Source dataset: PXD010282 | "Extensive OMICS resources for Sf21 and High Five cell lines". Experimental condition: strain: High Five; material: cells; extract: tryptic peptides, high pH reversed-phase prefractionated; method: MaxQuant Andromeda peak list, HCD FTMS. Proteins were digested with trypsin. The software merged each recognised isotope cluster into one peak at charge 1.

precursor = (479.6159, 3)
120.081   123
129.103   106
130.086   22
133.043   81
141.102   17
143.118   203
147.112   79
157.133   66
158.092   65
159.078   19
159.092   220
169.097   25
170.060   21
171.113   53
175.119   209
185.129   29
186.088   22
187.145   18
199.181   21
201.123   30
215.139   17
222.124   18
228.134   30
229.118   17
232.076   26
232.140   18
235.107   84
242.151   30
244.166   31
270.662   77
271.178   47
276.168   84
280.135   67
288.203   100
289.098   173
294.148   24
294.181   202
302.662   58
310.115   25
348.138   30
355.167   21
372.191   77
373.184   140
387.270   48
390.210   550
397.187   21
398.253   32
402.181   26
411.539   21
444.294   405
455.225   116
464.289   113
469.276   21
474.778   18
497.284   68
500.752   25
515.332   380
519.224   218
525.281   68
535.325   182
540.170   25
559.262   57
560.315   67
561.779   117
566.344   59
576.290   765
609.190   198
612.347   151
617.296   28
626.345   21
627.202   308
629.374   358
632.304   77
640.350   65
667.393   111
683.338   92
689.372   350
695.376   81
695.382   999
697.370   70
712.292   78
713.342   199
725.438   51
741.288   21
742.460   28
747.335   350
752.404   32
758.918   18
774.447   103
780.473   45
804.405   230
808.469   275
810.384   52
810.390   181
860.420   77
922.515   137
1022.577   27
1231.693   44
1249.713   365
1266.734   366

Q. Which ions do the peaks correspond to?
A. 175.119 is y1 +R, 288.203 is y2 +L, 387.270 is y3 +V, 444.294 is y4 +G, 515.332 is y5 +A, 629.374 is y6 +N, 742.460 is y7 +L, 1266.734 is y12, 171.113 is b2 +GL, 242.151 is b3 +A, 398.253 is b4 +R, 566.344 is b6 +PA, 695.382 is b7 +E, 808.469 is b8 +L, 922.515 is b9 +N, 497.284 is b10++ +A, 158.092 is y1-NH3, 271.178 is y2-NH3, 612.347 is y6-NH3, 725.438 is y7-NH3, 1022.577 is y10-NH3, 1249.713 is y12-NH3, 143.118 is a2, 667.393 is a7, 780.473 is a8, 228.134 is internal-AGV

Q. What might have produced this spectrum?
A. GLARPAELNAGVLR, probability 0.99

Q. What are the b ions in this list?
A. b2, b3, b4, b6, b7, b8, b9 and b10.